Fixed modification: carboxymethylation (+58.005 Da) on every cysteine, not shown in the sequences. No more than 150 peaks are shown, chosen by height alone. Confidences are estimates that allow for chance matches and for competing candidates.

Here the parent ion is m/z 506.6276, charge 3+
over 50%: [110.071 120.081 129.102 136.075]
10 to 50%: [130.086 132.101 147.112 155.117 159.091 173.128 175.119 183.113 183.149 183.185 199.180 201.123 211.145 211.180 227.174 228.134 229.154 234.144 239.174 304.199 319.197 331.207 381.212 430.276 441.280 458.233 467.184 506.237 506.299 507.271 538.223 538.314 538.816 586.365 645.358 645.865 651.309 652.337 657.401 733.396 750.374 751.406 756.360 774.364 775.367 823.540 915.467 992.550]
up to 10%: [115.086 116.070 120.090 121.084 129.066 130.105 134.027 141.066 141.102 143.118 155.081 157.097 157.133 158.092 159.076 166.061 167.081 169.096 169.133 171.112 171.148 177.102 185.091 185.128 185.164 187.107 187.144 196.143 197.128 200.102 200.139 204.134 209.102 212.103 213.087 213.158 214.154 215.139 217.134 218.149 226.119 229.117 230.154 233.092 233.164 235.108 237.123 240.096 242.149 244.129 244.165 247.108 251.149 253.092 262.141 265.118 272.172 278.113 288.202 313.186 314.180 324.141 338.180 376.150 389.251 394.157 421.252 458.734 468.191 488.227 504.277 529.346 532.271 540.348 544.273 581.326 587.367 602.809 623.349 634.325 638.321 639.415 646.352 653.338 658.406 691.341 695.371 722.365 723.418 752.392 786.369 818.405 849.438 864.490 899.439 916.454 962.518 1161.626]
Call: KAQLVVIAHDVDPI [strong, 90%]
Mods: none
Formula: C69H116N18O20
Theoretical neutral mass: 1516.8613 Da
Error: -0.2 ppm
Bonds covered: 8 of 13
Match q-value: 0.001
Precursor neutral mass: 1516.861 Da
Order not fixed by the main ion series: K1-A2, Q3-L4, I7-A8, H9-D10, V11-D12
Peak assignments:
110.071: imm(H)
132.101: y1+
183.113: b2-NH3+
200.139: b2+
211.145: y2-H2O+
229.154: y2+
230.154: y2+ M+1
441.280: b4+
538.314: b10++
538.816: b10++ M+1
540.348: b5+
639.415: b6+
645.358: b12++
645.865: b12++ M+1
823.540: b8+

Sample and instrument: Organisms in this study: Callithrix jacchus and Mus musculus. Recorded for this sample: health: normal; time: adult; extract: postsynaptic density fraction. Proteins were cut into peptides with trypsin. Instrument and fragmentation method: Q Exactive HF-X, HCD.